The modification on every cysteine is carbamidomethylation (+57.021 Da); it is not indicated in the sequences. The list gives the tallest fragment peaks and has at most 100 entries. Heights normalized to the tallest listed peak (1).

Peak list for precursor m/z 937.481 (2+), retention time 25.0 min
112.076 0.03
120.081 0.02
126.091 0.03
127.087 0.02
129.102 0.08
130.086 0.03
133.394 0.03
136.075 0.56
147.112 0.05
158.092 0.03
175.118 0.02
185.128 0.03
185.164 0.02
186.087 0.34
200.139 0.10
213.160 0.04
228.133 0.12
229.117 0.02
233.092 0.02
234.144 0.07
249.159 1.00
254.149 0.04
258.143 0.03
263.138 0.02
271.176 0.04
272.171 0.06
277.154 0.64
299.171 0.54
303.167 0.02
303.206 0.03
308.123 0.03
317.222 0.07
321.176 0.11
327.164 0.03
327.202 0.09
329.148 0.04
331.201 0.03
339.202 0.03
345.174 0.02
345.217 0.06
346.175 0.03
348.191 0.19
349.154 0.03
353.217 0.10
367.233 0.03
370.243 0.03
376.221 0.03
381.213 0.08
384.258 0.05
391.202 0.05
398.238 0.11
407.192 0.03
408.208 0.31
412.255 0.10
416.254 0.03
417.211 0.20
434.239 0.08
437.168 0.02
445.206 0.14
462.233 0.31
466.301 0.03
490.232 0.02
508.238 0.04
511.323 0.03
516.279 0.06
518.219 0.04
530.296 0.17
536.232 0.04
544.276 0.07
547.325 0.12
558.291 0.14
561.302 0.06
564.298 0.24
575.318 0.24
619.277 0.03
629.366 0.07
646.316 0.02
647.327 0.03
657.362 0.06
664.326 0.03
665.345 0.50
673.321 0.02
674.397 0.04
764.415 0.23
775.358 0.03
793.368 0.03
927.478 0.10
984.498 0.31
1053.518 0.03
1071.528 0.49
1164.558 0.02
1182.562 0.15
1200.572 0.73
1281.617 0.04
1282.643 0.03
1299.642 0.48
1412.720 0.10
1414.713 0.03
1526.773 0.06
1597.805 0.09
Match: YIANLVESGYVTK(fo)SSSK
Confidence: strong
Not ruled out: none
Molecular formula: C83H132N20O29 | Calculated mass: 1872.9469 Da | Cleavages seen: 15 of 16 | From protein: WXG100 family type VII secretion target (SCO4509, Q9L0T5) | Taxon: Streptomyces coelicolor | Order taken from the database: Y1-I2
Labelled peaks:
* 129.102 = y1-H2O
* 130.086 = y1-NH3
* 136.075 = imm. Y
* 147.112 = y1
* 158.092 = int(AN-CO)
* 185.128 = int(IA)
* 185.164 = int(LV-CO)
* 186.087 = int(AN)
* 200.139 = int(NL-CO)
* 213.160 = int(LV)
* 228.133 = int(NL)
* 229.117 = int(VE)
* 234.144 = y2
* 249.159 = a2
* 258.143 = int(TK(fo))
* 263.138 = int(YV)
* 277.154 = b2
* 299.171 = int(IAN)
* 303.167 = y3-H2O
* 308.123 = int(SGY)
* 321.176 = y3
* 327.164 = int(TK(fo)S-H2O)
* 327.202 = int(NLV)
* 345.174 = int(TK(fo)S)
* 348.191 = b3
* 398.238 = int(ANLV)
* 407.192 = int(SGYV)
* 408.208 = y4
* 412.255 = int(IANL)
* 434.239 = a4
* 437.168 = int(ESGY)
* 445.206 = b4-NH3
* 462.233 = b4
* 547.325 = a5
* 558.291 = b5-NH3
* 564.298 = y5
* 575.318 = b5
* 657.362 = b6-NH3
* 665.345 = y6
* 764.415 = y7
* 927.478 = y8
* 984.498 = y9
* 1053.518 = y10-H2O
* 1071.528 = y10
* 1182.562 = y11-H2O
* 1200.572 = y11
* 1299.642 = y12
* 1412.720 = y13
* 1526.773 = y14
* 1597.805 = y15

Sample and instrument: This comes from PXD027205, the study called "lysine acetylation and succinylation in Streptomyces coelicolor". The sample is from Streptomyces coelicolor. Recorded for this sample: strain: M145; material: mycelium cells; medium: TSB with 50 mM glucose; time: log phase, 2 days. Proteins were subjected to digestion with trypsin. Instrument = Q Exactive HF-X; fragmentation = HCD.